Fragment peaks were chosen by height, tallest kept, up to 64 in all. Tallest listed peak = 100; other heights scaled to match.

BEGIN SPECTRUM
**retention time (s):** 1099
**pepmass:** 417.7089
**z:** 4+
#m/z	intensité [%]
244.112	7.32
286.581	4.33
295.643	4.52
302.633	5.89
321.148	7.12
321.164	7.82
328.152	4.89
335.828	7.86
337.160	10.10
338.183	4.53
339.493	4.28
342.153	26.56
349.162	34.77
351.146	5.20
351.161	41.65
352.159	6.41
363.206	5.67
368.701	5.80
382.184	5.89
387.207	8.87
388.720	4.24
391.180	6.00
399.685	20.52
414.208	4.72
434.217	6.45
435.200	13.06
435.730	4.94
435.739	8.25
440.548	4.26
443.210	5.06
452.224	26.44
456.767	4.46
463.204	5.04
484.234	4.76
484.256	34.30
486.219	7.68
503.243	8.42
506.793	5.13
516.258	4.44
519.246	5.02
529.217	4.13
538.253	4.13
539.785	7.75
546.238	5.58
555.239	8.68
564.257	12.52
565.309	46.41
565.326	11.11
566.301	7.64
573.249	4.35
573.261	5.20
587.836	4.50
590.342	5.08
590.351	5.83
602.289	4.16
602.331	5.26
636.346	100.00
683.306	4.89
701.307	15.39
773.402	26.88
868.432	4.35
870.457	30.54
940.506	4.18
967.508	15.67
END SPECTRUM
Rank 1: HGPGHSQPPHALNYR - secure
Monoisotopic mass: 1666.8077 Da | Mass error: -0.7 ppm | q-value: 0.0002 | Order taken from the database: H1-G4, Y14-R15
Assignments: 321.164: a4; 338.183: y2; 342.153: b7-H2O²⁺; 349.162: b4; 351.161: b7²⁺; 387.207: y6²⁺; 399.685: b8²⁺; 434.217: y3-H2O; 435.200: y3-NH3; 435.730: y7²⁺; 452.224: y3; 484.256: y8²⁺; 486.219: b5; 555.239: b6-H2O; 565.309: y4; 573.249: b6; 636.346: y5; 683.306: b7-H2O; 701.307: b7; 773.402: y6; 870.457: y7; 967.508: y8

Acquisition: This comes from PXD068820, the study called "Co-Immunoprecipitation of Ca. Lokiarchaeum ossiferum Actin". The sample under study is from Candidatus Lokiarchaeum ossiferum. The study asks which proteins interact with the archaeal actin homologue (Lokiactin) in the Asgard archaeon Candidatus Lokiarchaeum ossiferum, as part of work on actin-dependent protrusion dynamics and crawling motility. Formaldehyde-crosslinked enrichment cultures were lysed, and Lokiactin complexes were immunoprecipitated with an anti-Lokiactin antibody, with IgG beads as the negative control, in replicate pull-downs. Recorded for this sample: material: formaldehyde-crosslinked cell lysate; treatment: anti-Lokiactin antibody pull-down; extract: immunoprecipitation, on-bead digest. The digest was prepared with trypsin. Which instrument? timsTOF HT.